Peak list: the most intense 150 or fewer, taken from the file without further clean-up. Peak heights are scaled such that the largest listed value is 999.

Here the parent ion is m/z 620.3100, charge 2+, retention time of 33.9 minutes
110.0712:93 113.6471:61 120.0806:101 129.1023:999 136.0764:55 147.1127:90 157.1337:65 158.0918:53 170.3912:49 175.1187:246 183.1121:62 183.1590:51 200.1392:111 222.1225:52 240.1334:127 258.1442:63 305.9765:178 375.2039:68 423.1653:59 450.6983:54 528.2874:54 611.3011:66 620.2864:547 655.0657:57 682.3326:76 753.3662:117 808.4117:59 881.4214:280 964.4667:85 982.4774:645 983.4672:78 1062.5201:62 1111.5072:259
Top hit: KETGAASFLC(+57.02)R, 0.99
PTMs: carbamidomethylation on C10
Theoretical neutral mass: 1238.6078 Da
Explained intensity: 42%
Source protein: Tripeptidyl-peptidase 2 (TPP2, P29144)
Position in protein: 19-29
Annotated peaks: {"175.1187": "y1 +R", "682.3326": "y5", "753.3662": "y6 +A", "881.4214": "y8 +GA", "982.4774": "y9 +T", "1111.5072": "y10 +E", "258.1442": "b2 +KE", "158.0918": "y1-NH3", "964.4667": "y9-H2O", "240.1334": "b2-H2O", "611.3011": "parent-H2O++", "120.0806": "F immonium"}

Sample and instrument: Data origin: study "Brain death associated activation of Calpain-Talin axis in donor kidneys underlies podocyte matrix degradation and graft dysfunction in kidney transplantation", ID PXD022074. In terms of species, the sample is from Homo sapiens. Conditions of this sample: run type: fraction series; material: kidney cortex biopsy, pooled; fraction: gel slice 06. Digestion: trypsin. Mass spectrometer: Q Exactive HF.